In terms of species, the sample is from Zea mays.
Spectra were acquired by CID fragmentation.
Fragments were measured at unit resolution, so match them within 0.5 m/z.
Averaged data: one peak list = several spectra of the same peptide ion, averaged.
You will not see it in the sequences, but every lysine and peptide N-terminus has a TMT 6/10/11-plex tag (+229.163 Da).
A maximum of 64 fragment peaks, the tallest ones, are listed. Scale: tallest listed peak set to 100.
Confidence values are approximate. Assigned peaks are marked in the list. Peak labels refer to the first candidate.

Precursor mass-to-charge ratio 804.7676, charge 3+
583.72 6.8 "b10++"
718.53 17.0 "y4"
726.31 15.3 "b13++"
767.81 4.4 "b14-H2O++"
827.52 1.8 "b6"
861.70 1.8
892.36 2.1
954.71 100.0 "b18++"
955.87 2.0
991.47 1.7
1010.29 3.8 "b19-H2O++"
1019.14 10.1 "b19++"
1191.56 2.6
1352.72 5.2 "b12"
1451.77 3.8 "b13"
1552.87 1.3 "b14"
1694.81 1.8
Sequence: NPGNTNNPAGSVVTAANVEK
ID confidence: 90%
Modified residues: only the fixed ones; Monoisotopic mass: 2411.2810 Da; Matched intensity: 93%; Stretches of unproven order: N1-N6, N7-G10, S11-V12, N17-V18